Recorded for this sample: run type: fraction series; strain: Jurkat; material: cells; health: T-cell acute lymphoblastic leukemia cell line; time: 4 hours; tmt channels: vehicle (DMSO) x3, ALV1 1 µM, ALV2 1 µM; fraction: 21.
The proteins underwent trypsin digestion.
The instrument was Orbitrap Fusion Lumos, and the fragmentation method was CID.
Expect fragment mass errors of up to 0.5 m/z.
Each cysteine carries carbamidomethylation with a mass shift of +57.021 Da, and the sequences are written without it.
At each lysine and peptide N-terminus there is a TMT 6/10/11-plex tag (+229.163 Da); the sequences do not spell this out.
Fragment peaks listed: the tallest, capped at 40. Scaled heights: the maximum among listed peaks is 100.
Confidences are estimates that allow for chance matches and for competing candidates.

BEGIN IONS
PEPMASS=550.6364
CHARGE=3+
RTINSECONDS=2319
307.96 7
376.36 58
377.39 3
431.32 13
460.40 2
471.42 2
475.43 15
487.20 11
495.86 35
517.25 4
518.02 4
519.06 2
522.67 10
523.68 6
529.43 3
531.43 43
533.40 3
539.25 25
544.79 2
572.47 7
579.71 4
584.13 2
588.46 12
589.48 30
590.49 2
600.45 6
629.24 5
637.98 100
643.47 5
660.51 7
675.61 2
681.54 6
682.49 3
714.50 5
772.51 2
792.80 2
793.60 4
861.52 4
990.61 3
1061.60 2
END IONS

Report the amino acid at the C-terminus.
Residue: lysine (K).

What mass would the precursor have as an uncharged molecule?
It is 1648.887 Da, since (m/z − 1.00728) × 3 gives that value.

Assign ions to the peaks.
y1 at 376.36 | y2 at 475.43 | y3 at 589.48 | y4 at 660.51 | b2 at 471.42 | b3 at 600.45 | b4 at 714.50 | b5 at 861.52 | b5^2 at 431.32 | b6 at 990.61 | b6^2 at 495.86 | b7 at 1061.60 | b7^2 at 531.43 | b8^2 at 588.46 | b9^2 at 637.98 | y4-NH3 at 643.47 | y5-NH3 at 772.51 | b7-H2O^2 at 522.67 | b6-H2O^2 or b6-NH3^2 at 487.20 | y1+i at 377.39

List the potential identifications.
QLENM(+15.99)EANVK [very strong]

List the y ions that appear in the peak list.
y1, y2, y3 and y4.

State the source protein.
Cyclin-T1 (CCNT1, O60563), residues 406 to 415.

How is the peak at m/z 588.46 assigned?
m/z: 588.46 | Ion: b8^2 | Description: the first 8 residues (QLENMEAN), charge 2+